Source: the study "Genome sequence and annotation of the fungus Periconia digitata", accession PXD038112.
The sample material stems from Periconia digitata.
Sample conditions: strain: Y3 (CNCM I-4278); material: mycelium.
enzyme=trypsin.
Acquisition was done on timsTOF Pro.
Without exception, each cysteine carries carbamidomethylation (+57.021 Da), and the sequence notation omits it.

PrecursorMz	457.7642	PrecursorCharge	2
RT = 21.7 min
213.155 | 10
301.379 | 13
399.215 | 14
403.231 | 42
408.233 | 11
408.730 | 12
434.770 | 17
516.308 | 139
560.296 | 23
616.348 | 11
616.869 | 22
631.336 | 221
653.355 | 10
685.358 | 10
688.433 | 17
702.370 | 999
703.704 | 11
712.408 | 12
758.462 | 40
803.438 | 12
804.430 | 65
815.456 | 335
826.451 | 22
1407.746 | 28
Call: VLADIVER
ID confidence: 99%
Lower-ranked matches: none in contention
Modifications: none | Formula: C40H71N11O13 | Monoisotopic mass: 913.5233 Da | Error: -10.3 ppm | Explained intensity: 85% | Backbone bonds with an ion: 5 of 7 | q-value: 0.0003 | From protein: Glutamate synthase [NADH] (PDIGIT_LOCUS4190, A0A9W4UBD5) | Residues: 2046-2053 | Species: Periconia digitata | Measured neutral mass: 913.514 Da | Residues whose order the peaks leave open: V6-R8
Matched peaks:
m/z 403.231: y3
m/z 516.308: y4
m/z 631.336: y5
m/z 702.370: y6
m/z 815.456: y7
m/z 408.233: y7++
m/z 213.155: b2
m/z 399.215: b4
m/z 685.358: y6-NH3